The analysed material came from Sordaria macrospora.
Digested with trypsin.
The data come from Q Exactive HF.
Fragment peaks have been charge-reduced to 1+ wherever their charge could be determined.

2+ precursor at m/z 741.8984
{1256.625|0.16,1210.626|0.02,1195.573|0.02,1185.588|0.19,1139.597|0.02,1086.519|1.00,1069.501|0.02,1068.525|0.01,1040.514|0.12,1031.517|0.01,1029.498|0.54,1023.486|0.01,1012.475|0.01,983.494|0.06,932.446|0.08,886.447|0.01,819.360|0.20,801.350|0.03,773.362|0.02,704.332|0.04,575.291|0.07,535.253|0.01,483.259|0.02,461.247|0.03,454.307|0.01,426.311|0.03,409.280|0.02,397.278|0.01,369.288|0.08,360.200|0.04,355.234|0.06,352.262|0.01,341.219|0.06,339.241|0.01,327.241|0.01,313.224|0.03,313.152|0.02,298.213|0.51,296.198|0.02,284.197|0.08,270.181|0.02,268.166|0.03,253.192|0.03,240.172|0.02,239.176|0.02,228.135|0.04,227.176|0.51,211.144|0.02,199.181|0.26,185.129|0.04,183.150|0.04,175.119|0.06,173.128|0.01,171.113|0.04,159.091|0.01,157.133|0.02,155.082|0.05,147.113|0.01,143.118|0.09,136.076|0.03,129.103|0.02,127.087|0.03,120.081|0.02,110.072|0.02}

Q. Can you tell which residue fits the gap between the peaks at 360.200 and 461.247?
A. Difference 101.047, in line with threonine (T) (residue mass 101.048).

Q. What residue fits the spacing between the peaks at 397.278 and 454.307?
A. Gap 57.029: glycine (G), residue mass 57.021.

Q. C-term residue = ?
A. That is arginine (R).

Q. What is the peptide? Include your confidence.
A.
  LLAVGPLS[Formyl]ENTGQR: fairly high, 90%

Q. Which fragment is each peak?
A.
y10 1086.519
y9 1029.498
b2 227.176
b3 298.213
a2 199.181
y7 819.360
y11 1185.588
y12 1256.625
internal-AV-CO 143.118
y8 932.446
internal-LAV 284.197
a4 369.288
y5 575.291
internal-LAVG 341.219
y1 175.119
internal-GP 155.082
y6 704.332
internal-LA 185.129
internal-PL-CO 183.150
internal-AV 171.113
y3 360.200
internal-AVG 228.135
y4 461.247
a5 426.311
internal-GPL 268.166
y7-H2O 801.350
internal-GP-CO 127.087
internal-PL 211.144
y10-NH3 1069.501
internal-LA-CO 157.133
b4 397.278
y10-NH3 2+ 535.253
y9-NH3 1012.475
b5 454.307

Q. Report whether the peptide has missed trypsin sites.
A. No, none.